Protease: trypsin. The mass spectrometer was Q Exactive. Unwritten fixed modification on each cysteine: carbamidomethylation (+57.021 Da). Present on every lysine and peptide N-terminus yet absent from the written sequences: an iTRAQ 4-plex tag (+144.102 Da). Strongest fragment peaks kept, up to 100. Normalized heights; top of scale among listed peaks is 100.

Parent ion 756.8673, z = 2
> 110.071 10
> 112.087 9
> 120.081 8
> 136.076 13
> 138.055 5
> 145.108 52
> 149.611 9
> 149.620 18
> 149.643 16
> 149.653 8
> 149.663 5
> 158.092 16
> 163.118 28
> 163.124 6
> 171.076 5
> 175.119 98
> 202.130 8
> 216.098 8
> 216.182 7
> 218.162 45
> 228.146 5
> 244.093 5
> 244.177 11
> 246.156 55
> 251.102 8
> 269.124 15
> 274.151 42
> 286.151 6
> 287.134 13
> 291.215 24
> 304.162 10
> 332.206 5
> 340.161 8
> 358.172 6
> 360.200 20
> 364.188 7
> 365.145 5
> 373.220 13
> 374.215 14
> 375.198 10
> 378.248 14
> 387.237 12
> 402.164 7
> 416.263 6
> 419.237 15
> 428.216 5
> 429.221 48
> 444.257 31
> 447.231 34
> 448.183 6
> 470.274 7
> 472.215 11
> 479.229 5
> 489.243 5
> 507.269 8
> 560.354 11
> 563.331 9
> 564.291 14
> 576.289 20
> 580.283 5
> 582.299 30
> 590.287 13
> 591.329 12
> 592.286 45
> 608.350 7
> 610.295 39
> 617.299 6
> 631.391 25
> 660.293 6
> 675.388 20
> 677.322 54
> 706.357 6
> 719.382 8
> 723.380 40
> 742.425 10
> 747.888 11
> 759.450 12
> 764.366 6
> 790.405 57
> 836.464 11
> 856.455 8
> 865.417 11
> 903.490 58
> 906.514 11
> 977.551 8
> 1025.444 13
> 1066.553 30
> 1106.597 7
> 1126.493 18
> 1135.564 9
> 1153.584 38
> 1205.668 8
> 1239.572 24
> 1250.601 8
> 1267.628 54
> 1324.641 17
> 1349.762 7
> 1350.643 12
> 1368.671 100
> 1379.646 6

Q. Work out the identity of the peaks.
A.
m/z 175.119: y1
m/z 374.215: y3
m/z 617.299: y5
m/z 764.366: y6
m/z 865.417: y7
m/z 1025.444: y8
m/z 1126.493: y9
m/z 1239.572: y10
m/z 274.151: b1
m/z 387.237: b2
m/z 158.092: y1-NH3
m/z 286.151: y2-NH3
m/z 470.274: b3-H2O
m/z 246.156: a1
m/z 112.087: Imm-R-NH3
m/z 120.081: Imm-F
m/z 145.108: cleaved tag

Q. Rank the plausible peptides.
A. ELTCTFNEAQR
Confidence: secure, 99%

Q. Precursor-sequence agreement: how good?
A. We calculate m/z 756.8653, so the error is +2.7 ppm.

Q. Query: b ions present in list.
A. b1 and b2.

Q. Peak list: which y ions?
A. y1, y3, y5, y6, y7, y8, y9 and y10.

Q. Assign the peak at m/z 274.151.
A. m/z 274.151 is identified as b1, representing the first residue (E), charge 1+.